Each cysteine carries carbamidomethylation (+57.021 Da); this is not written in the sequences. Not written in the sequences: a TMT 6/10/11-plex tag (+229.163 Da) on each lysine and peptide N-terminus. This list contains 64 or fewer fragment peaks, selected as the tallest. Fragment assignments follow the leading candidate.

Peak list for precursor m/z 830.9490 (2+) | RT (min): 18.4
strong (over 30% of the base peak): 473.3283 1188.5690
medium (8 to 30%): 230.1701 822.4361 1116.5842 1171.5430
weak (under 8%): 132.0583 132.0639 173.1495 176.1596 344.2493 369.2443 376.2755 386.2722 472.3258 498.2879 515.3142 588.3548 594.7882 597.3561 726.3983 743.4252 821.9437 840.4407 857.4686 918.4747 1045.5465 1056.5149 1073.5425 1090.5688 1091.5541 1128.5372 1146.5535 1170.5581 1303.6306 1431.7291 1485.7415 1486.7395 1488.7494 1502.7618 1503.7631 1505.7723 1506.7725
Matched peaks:
y1 376.2755
y2 473.3283
y3 588.3548
y6 918.4747
b1 386.2722
b2 515.3142
b4 743.4252
b5 857.4686
b7 1073.5425
b8 1188.5690
b8²⁺ 594.7882
b2-NH3 498.2879
b3-NH3 597.3561
b4-NH3 726.3983
b5-NH3 840.4407
b7-NH3 1056.5149
b8-H2O 1170.5581
b8-NH3 1171.5430
a7 1045.5465
precursor-H2O²⁺ 821.9437
precursor-NH3²⁺ 822.4361
whole tag 230.1701
Peptide call: REVENSEDPK (prob. 0.99)
Mods: only the fixed ones | Chemical formula: C64[13C]8H119N17[15N]2O25 | Monoisotopic mass: 1659.8834 Da | Precursor mass error: +0.1 ppm | Backbone bonds with an ion: 7 of 9 | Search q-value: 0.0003 | Organism: Rattus norvegicus | Precursor neutral mass: 1659.883 Da

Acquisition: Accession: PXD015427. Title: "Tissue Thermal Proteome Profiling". The sample was sourced from Rattus norvegicus. Digested with trypsin. Precursors were fragmented using HCD; instrument: Q Exactive.